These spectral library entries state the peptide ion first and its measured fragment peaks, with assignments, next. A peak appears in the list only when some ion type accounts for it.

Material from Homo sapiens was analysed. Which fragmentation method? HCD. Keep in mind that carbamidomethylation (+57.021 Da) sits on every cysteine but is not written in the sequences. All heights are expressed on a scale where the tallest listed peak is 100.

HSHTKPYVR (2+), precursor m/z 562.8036
(110.07, 47) [imm. H]
(175.12, 27) [y1]
(197.10, 6) [a2]
(207.09, 4) [b2-H2O]
(225.10, 80) [b2]
(239.11, 4) [int. HT]
(344.15, 4) [b3-H2O]
(441.75, 19) [y7-H2O++]
(445.20, 5) [b4-H2O]
(450.76, 27) [y7++]
(485.27, 15) [y8-H2O++]
(494.27, 46) [y8++]
(534.30, 37) [y4]
(553.80, 100) [parent-H2O++]
(662.40, 35) [y5]
(763.45, 55) [y6]
(883.48, 4) [y7-NH3]
(900.51, 86) [y7]
(987.54, 25) [y8]
Match confidence: very strong, 99%

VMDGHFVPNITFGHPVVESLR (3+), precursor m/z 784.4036
(110.07, 20) [imm. H]
(120.08, 5) [imm. F]
(167.09, 6) [int. GH-CO]
(169.13, 3) [int. VP-CO]
(175.12, 7) [y1]
(195.09, 7) [int. GH]
(197.13, 3) [int. VP]
(203.12, 4) [a2]
(212.10, 13) [int. PN]
(285.13, 3) [int. HF]
(310.11, 6) [int. DGH]
(325.19, 7) [int. PNI]
(342.16, 8) [int. GHF]
(375.23, 10) [y3]
(400.24, 3) [y7++]
(426.24, 3) [int. PNIT]
(457.18, 6) [int. DGHF]
(459.76, 6) [y8-H2O++]
(468.77, 4) [y8++]
(504.28, 4) [y4]
(512.23, 11) [a5]
(540.22, 10) [b5]
(603.34, 10) [y5]
(621.33, 3) [y11++]
(630.33, 3) [int. PNITFG]
(659.30, 7) [a6]
(677.88, 3) [y12++]
(687.29, 20) [b6]
(702.42, 7) [y6]
(758.36, 5) [a7]
(774.92, 4) [y14-NH3++]
(782.44, 4) [y7-NH3]
(786.36, 24) [b7]
(799.47, 100) [y7]
(832.96, 5) [y15++]
(833.46, 7) [y15++ isotope]
(906.49, 3) [y16++]
(936.53, 8) [y8]
(993.55, 19) [y9]
(997.46, 5) [b9]
(1110.54, 4) [b10]
(1140.62, 13) [y10]
(1241.66, 11) [y11]
(1415.68, 5) [b13]
(1565.84, 6) [y14]
Match confidence: very strong, 99%

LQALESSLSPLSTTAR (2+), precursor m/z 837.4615
(173.13, 10) [int. SL-CO]
(175.12, 21) [y1]
(185.13, 9) [int. AL]
(201.12, 7) [int. SL]
(225.12, 9) [b2-NH3]
(242.15, 68) [b2]
(313.19, 67) [b3]
(347.20, 10) [y3]
(745.42, 51) [y7]
(832.46, 74) [y8]
(945.54, 40) [y9]
(1009.53, 13) [b10-NH3]
(1032.57, 37) [y10]
(1119.61, 100) [y11]
(1248.65, 51) [y12]
(1432.77, 43) [y14]
Match confidence: very strong, 99%

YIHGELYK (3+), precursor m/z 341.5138
(110.07, 15) [imm. H]
(129.10, 19) [y1-H2O]
(130.09, 17) [y1-NH3]
(136.08, 100) [imm. Y]
(147.11, 18) [y1]
(187.07, 2) [int. GE]
(195.09, 5) [int. HG]
(207.61, 2) [b3++]
(223.15, 6) [int. IH-CO]
(249.16, 6) [a2]
(251.15, 18) [int. IH]
(292.16, 3) [y2-H2O]
(300.15, 5) [int. GEL]
(300.64, 2) [b5++]
(306.12, 2) [int. HGE-H2O]
(308.17, 2) [int. IHG]
(310.18, 18) [y2]
(324.13, 5) [int. HGE]
(373.69, 53) [y6++]
(414.21, 2) [b3]
(421.23, 2) [y7-H2O++]
(423.26, 7) [y3]
(430.24, 18) [y7++]
(437.21, 9) [int. IHGE]
(471.24, 2) [b4]
(591.31, 1) [y5-H2O]
(600.28, 12) [b5]
(609.32, 29) [y5]
(713.36, 3) [b6]
(746.38, 8) [y6]
Match confidence: very strong, 99%